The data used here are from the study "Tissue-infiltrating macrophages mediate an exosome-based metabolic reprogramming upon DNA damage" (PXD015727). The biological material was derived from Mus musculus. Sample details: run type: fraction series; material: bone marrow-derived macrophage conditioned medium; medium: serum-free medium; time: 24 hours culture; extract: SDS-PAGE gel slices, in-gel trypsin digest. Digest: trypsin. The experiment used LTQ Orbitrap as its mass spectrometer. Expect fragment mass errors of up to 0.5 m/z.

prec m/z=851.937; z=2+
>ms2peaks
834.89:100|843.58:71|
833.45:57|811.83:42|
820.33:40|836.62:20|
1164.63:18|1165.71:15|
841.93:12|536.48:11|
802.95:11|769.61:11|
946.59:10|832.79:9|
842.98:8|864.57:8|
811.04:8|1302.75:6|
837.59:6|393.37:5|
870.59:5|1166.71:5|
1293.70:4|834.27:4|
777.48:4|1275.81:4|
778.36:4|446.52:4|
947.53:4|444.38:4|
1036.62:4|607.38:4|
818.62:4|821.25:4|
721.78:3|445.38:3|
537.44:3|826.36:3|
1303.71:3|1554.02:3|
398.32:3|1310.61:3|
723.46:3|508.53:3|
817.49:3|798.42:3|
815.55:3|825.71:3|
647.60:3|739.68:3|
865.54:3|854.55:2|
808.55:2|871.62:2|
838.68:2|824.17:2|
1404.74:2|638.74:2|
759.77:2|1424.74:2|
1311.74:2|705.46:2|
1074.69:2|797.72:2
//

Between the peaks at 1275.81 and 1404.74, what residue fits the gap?
Measured gap 128.93 versus residue mass 129.04: a match to glutamate (E).

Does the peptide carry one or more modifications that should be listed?
Yes - carbamidomethylation on the N-terminus and oxidation on M12.

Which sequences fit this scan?
(+57.02)-QLESNKIPEVDM(+15.99)AR
Match confidence: strong
Also possible: none

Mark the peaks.
ion	m/z
y3	393.37
y5	607.38
y7-H2O	815.55
y7	833.45
y7 iso1	834.27
b7	870.59
b7 iso1	871.62
y8	946.59
y8 iso1	947.53
y9	1074.69
y11	1275.81
b11-NH3	1293.70
b11	1310.61
b11 iso1	1311.74
y12	1404.74

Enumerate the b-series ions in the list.
b7 and b11.

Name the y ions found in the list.
y3, y5, y7, y8, y9, y11 and y12.

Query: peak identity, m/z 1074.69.
Peak m/z 1074.69 -> y9: the last 9 residues (KIPEVDMAR), charge 1+.